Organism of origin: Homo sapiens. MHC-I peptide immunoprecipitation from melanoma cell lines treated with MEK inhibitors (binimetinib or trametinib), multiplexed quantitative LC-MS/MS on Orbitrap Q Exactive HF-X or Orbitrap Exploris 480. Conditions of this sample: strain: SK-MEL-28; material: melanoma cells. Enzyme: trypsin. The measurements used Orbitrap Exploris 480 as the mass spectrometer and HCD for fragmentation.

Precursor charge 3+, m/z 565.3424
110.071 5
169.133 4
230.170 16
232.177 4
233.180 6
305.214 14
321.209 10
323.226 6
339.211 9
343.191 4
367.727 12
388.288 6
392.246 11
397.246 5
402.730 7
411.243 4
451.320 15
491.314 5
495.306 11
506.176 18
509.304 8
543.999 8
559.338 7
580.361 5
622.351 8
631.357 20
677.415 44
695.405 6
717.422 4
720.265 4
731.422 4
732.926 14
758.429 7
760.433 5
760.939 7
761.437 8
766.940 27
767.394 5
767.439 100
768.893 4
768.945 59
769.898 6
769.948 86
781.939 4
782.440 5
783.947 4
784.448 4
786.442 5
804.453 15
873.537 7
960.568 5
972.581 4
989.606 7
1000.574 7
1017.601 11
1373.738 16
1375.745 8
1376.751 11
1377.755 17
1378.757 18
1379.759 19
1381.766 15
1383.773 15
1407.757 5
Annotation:
whole tag	305.214
y(3)^2+	339.211
b(4)^2+	367.727
b(1)	392.246
b(5)-NH3^2+	402.730
b(5)^2+	411.243
y(1)	451.320
b(2)	491.314
b(7)^2+	509.304
prec-H2O^3+	559.338
y(2)	580.361
b(9)^2+	622.351
y(3)	677.415
b(4)-NH3	717.422
b(5)-NH3	804.453
y(5)	873.537
y(6)	960.568
a(7)	989.606
b(7)-NH3	1000.574
b(7)	1017.601
Call: [TMTpro]-SVSRSPVPEK[TMTpro], confident
Modifications: a TMTpro tag on the N-terminus and a TMTpro tag on K10 | Chemical formula: C62[13C]14H130N16[15N]4O22 | Calculated monoisotopic mass: 1693.0020 Da | Mass error: +2.0 ppm | Share of listed intensity explained: 25% | Cleavages seen: 7 of 9 | Taxon: Homo sapiens | Neutral mass: 1693.005 Da | Residues the ladder does not order: S3-R4, P6-V7